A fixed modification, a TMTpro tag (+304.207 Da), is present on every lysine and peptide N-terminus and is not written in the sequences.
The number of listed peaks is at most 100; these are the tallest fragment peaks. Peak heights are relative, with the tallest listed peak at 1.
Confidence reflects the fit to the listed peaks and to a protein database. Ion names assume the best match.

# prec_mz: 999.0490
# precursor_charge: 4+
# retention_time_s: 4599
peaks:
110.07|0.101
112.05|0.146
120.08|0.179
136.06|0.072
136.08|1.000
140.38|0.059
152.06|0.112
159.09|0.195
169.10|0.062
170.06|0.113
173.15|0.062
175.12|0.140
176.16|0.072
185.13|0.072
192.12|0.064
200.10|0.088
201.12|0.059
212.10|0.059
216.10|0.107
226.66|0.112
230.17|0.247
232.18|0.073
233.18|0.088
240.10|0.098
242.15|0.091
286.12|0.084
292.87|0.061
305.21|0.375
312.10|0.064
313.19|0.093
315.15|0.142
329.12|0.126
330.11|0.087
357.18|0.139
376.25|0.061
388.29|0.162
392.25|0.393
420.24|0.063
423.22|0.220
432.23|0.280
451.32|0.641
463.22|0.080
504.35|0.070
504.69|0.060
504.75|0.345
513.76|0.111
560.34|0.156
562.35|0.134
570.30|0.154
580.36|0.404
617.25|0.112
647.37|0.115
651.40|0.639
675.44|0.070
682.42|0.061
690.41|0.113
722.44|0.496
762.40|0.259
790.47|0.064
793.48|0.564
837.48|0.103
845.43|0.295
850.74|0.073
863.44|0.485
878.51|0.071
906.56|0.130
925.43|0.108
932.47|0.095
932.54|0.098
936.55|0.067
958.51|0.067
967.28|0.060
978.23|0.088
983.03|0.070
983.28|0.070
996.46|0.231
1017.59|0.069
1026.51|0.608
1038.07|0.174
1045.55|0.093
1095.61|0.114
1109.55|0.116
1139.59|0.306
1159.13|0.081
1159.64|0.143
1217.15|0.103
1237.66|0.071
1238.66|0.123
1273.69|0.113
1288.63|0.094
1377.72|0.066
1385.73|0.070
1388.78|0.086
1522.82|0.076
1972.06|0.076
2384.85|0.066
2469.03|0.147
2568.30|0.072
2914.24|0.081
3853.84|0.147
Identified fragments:
451.32 y1
580.36 y2
651.40 y3
722.44 y4
793.48 y5
906.56 y6
392.25 b1
560.34 b3
647.37 b4
762.40 b5
863.44 b6
1026.51 b7
1139.59 b8
1238.66 b9
1385.73 b10
1038.07 b14²⁺
1159.13 b16²⁺
562.35 y2-H2O
1017.59 y7-NH3
845.43 b6-H2O
169.10 int PA
185.13 int LA
200.10 int QA
201.12 int LS
216.10 int SQ
242.15 int QL
313.19 int AQL
504.35 int AK
675.44 int KIE
690.41 int GEAK
790.47 int KIED
120.08 Imm-F
136.08 Imm-Y
305.21 cleaved tag
1159.64 b16²⁺ M+1
Leading candidate: SPASDTYIVFGEAKIEDLSQQAQLAAAEK
Estimated probability: 99%
Mods: only the fixed ones; Chemical formula: C159[13C]21H289N37[15N]6O57; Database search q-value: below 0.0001; From protein: Nascent polypeptide-associated complex subunit alpha (NACA, Q13765); Taxon: Homo sapiens; Precursor neutral mass: 3992.167 Da; Order not fixed by the main ion series: P2-A3, G11-K14, I15-E16, D17-Q23

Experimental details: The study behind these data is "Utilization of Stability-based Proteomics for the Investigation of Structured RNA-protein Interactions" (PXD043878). Organism: Homo sapiens. Experimental condition: strain: LNCaP; material: nuclear lysate. The protease used was trypsin. Spectra were recorded on Orbitrap Exploris 480 using HCD fragmentation.